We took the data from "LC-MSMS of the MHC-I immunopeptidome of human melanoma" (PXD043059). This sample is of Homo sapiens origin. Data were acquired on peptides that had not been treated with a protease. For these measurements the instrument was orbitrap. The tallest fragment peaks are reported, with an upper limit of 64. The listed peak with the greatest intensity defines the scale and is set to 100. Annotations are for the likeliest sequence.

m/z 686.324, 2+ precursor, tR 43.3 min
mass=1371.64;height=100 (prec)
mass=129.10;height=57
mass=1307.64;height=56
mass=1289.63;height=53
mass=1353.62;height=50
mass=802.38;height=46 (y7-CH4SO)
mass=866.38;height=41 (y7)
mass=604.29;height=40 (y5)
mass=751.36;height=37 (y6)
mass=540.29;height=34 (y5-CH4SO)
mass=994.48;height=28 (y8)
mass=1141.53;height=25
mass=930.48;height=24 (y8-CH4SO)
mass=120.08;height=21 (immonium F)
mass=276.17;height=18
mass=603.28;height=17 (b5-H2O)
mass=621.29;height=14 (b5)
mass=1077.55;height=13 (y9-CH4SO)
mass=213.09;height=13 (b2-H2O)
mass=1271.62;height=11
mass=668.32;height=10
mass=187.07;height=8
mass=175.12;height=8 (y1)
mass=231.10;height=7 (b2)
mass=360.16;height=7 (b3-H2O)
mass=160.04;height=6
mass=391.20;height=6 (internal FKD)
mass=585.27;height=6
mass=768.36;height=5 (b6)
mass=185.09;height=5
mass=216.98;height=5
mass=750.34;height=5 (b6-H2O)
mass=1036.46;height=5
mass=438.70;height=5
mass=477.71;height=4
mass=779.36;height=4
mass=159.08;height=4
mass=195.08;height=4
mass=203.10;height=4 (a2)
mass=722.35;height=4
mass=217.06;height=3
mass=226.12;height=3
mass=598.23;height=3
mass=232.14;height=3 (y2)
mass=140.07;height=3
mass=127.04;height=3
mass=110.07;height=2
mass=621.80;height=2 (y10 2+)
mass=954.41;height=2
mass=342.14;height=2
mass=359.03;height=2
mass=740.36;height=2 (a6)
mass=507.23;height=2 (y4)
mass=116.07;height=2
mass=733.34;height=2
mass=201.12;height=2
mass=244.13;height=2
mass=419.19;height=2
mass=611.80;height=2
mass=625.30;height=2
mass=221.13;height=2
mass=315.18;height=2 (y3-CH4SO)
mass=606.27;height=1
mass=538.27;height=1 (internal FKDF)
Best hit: ETFKDFPQM[Oxidation]GR
Estimated confidence: 0.99
Chemical formula: C60H90N16O19S
Backbone bonds with an ion: 9 of 10
Neutral mass: 1370.633 Da